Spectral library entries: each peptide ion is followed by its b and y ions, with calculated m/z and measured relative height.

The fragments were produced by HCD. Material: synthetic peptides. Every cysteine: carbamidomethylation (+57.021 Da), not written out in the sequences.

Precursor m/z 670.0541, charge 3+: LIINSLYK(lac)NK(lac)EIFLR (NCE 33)
175.119,41 = y1;
218.139,1 = y3^2+;
227.175,63 = b2;
274.681,1 = y4^2+;
288.203,24 = y2;
340.259,7 = b3;
435.271,71 = y3;
439.261,6 = y6^2+;
454.302,4 = b4;
496.282,2 = y7^2+;
541.334,19 = b5;
548.355,78 = y4;
596.340,6 = y8^2+;
654.419,7 = b6;
677.398,100 = y5;
677.872,5 = y9^2+;
817.482,5 = b7;
877.514,43 = y6;
991.557,91 = y7;
1017.598,3 = b8;
1131.641,3 = b9;
1191.673,38 = y8;
1354.737,29 = y9;
1467.821,5 = y10;
1554.853,5 = y11

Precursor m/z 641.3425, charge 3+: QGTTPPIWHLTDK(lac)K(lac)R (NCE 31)
175.119,42 = y1;
186.087,6 = b2;
287.135,7 = b3;
375.235,4 = y2;
388.183,2 = b4;
396.217,4 = y5^2+;
452.759,4 = y6^2+;
521.288,23 = y7^2+;
575.351,25 = y3;
614.328,14 = y8^2+;
670.870,3 = y9^2+;
674.338,6 = b12^2+;
690.378,4 = y4;
719.396,36 = y10^2+;
767.922,100 = y11^2+;
774.396,1 = b13^2+;
791.426,34 = y5;
818.446,5 = y12^2+;
874.454,3 = b14^2+;
897.481,1 = y14^2+;
904.510,29 = y6;
1041.569,20 = y7;
1227.648,9 = y8;
1340.732,3 = y9;
1437.785,3 = y10

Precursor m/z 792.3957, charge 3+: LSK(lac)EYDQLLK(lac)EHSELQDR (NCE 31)
175.119,61 = y1;
201.123,37 = b2;
290.146,10 = y2;
401.239,28 = b3;
404.690,1 = b6^2+;
418.204,19 = y3;
442.715,8 = y7^2+;
507.236,9 = y8^2+;
530.282,18 = b4;
531.289,19 = y4;
607.294,36 = y9^2+;
660.331,16 = y5;
663.836,27 = y10^2+;
693.345,4 = b5;
720.378,19 = y11^2+;
747.363,53 = y6;
784.407,29 = y12^2+;
841.921,45 = y13^2+;
858.428,1 = b13^2+;
884.422,58 = y7;
923.453,86 = y14^2+;
936.431,3 = b7;
987.974,100 = y15^2+;
1013.465,58 = y8;
1049.515,4 = b8;
1088.032,8 = y16^2+;
1131.548,17 = y17^2+;
1162.599,3 = b9;
1213.581,45 = y9;
1326.665,36 = y10;
1439.749,5 = y11;
1567.807,3 = y12;
1682.834,2 = y13;
1845.898,1 = y14

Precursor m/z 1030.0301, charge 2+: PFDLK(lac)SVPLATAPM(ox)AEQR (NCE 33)
175.119,13 = y1;
245.128,16 = b2;
303.178,9 = y2;
360.155,95 = b3;
473.239,29 = b4;
673.356,26 = b5;
747.345,11 = y6;
760.388,13 = b6;
818.383,5 = y7;
859.456,5 = b7;
919.430,10 = y8;
990.467,7 = y9;
1200.604,100 = y11;
1299.673,10 = y12;
1386.705,19 = y13;
1586.821,5 = y14

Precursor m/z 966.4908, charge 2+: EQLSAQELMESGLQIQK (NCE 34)
147.113,17 = y1;
258.108,100 = b2;
275.171,20 = y2;
371.193,27 = b3;
388.255,27 = y3;
458.225,6 = b4;
516.314,28 = y4;
529.262,16 = b5;
629.398,9 = y5;
686.420,25 = y6;
773.452,33 = y7;
786.363,4 = b7;
902.494,30 = y8;
1033.535,39 = y9;
1146.619,31 = y10;
1275.661,19 = y11;
1403.720,10 = y12;
1474.757,8 = y13;
1561.789,6 = y14;
1674.873,5 = y15

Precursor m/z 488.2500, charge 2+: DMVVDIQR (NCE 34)
175.119,37 = y1;
247.075,53 = b2;
266.148,1 = y4^2+;
303.178,4 = y2;
346.143,13 = b3;
416.262,44 = y3;
531.289,46 = y4;
630.357,100 = y5;
729.425,54 = y6

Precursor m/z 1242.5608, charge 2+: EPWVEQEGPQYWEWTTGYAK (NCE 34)
147.113,63 = y1;
218.150,73 = y2;
227.103,60 = b2;
381.213,42 = y3;
413.182,62 = b3;
438.235,100 = y4;
512.250,45 = b4;
539.282,67 = y5;
640.330,90 = y6;
769.352,16 = b6;
826.409,79 = y7;
955.452,48 = y8;
1141.531,53 = y9